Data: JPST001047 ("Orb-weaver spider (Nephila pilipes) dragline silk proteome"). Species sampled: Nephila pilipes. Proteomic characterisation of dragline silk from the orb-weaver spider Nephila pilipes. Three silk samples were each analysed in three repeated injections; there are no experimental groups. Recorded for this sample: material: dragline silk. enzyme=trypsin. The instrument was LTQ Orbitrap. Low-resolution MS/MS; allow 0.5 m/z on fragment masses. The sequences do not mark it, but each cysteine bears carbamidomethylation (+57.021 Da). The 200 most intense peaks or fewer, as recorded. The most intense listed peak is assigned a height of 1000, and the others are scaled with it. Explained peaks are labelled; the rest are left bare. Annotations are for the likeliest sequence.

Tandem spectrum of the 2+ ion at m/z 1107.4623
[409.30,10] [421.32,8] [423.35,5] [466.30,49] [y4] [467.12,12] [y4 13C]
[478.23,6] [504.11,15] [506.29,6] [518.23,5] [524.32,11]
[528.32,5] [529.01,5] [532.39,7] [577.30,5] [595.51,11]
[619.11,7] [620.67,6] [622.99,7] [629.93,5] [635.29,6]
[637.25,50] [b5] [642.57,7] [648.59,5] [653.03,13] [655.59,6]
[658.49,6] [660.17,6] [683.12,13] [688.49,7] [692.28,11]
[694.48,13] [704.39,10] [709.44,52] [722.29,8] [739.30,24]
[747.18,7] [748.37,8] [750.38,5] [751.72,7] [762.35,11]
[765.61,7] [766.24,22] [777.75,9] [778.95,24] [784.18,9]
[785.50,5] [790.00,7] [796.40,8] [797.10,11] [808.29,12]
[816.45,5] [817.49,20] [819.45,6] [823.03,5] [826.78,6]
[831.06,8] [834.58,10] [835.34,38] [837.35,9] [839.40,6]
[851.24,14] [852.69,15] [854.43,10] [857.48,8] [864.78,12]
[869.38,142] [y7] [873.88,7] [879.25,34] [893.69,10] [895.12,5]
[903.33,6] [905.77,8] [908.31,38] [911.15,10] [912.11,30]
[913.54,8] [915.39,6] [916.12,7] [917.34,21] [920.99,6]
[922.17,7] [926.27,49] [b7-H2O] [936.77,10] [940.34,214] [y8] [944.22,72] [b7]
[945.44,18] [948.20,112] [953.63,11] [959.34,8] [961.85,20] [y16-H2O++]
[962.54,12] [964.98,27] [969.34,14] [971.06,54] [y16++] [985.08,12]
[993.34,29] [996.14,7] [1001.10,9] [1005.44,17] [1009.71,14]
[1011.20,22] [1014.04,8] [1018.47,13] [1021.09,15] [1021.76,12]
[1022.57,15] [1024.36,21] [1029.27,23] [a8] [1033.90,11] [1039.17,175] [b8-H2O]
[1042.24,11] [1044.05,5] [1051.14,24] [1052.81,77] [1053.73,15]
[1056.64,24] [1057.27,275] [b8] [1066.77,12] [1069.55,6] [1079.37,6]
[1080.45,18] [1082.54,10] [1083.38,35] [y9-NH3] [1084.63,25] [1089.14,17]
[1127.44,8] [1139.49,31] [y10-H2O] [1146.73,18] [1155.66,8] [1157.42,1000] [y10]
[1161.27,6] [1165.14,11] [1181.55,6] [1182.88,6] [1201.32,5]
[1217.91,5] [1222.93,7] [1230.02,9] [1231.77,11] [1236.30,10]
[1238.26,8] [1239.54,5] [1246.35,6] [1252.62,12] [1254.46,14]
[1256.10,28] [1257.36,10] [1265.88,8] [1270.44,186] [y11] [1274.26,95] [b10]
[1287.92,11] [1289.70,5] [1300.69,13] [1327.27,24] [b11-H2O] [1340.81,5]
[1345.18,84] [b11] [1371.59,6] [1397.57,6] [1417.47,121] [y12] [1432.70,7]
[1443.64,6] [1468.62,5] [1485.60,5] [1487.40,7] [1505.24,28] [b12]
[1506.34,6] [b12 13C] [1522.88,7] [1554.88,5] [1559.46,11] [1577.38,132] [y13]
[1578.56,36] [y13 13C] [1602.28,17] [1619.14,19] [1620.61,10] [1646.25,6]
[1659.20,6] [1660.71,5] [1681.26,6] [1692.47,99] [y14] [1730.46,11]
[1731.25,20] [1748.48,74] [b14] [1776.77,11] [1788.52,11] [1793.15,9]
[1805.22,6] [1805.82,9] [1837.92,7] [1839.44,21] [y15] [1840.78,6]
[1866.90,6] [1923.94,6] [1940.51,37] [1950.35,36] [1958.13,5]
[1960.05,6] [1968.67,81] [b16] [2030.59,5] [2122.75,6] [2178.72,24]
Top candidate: ICTFDCFIGCACNEGYVK
Conf.: confident, 99%
Next best: none close
Modified residues: only the fixed ones
Formula: C94H140N24O30S4
Calculated monoisotopic mass: 2212.9050 Da
Cleavages seen: 12 of 17
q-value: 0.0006
Organism: Nephila pilipes
Precursor neutral mass: 2212.910 Da
Order not fixed by the main ion series: I1-C2, G9-C10, N13-E14, G15-Y16, V17-K18